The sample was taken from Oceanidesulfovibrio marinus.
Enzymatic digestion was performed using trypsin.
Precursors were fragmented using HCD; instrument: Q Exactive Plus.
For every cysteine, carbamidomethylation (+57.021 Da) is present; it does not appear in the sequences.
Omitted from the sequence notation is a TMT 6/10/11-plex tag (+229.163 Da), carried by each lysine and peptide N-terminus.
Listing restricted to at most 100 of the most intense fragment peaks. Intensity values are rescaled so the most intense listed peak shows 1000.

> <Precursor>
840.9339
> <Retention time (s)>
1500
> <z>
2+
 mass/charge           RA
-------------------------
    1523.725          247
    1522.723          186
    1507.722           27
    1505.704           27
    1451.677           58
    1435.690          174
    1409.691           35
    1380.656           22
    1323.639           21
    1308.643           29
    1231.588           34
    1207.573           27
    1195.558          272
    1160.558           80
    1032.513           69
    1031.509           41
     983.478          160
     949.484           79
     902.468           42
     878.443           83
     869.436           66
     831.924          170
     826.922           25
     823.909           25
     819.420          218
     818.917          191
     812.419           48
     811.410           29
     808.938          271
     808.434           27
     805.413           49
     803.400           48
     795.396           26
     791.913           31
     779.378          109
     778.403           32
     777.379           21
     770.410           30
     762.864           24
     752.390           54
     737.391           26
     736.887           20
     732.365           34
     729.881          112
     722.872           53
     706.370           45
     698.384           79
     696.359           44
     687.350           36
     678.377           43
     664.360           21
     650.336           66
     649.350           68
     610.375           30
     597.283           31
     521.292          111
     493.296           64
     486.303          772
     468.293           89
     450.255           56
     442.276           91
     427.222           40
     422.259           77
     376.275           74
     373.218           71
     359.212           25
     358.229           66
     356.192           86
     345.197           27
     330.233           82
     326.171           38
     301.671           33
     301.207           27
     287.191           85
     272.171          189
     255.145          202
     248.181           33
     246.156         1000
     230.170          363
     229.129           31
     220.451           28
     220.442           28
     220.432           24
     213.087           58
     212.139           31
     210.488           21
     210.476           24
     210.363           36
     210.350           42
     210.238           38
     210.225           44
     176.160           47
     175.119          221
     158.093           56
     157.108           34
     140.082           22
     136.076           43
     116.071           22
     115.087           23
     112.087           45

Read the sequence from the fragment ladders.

Precursor record: m/z 840.9339 | charge 2+ | neutral mass 1679.853 Da.

The y series is read from the C-terminus and starts from water plus a proton (19.018):
y1 175.119: +156.101 = R
y2 246.156: +71.037 = A
y 732.365: +486.209 = residues not identified by this step
y 803.400: +71.035 = A
y 902.468: +99.068 = V
y 1031.509: +129.041 = E
y 1160.558: +129.049 = E
y 1231.588: +71.030 = A
Last y ion to whole peptide (MH+): 449.27 = residues not identified by this step

b series, N-terminal end first, starting from the mass of a proton (1.007):
b1 287.191: +286.184 = G with the terminal +229.16
b2 450.255: +163.064 = Y
b3 521.292: +71.037 = A
b4 650.336: +129.044 = E
b5 779.378: +129.042 = E
b6 878.443: +99.065 = V
b7 949.484: +71.041 = A
b 1207.573: +258.089 = a gap consistent with E + E
b 1435.690: +228.117 = tentatively D + L/I, or E + V, order unknown
From the last b ion up to MH+ less water: 227.16 = residues not identified by this step

Combined: GYAEEVA<258.089><228.117>AR. These steps give only the mass of each gap.

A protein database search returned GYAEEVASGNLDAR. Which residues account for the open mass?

Gap 258.089 -> SGN (258.096)
Gap 228.117 -> LD (228.111)
Total: 1679.832 Da calculated, 1679.853 Da from the precursor.

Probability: 90%
Peaks accounted for: Imm-R-NH3 at 112.087 | Imm-Y at 136.076 | y1-H2O at 157.108 | y1-NH3 at 158.093 | y1 at 175.119 | y2-NH3 at 229.129 | tag ion at 230.170 | y2 at 246.156 | b1 at 287.191 | a2 at 422.259 | b2 at 450.255 | a3 at 493.296 | b3 at 521.292 | b4 at 650.336 | y7 at 732.365 | b5 at 779.378 | y8 at 803.400 | p-H2O++ at 831.924 | b6 at 878.443 | y9 at 902.468 | b7 at 949.484 | y10 at 1031.509 | y11 at 1160.558 | b10 at 1207.573 | y12 at 1231.588 | b12 at 1435.690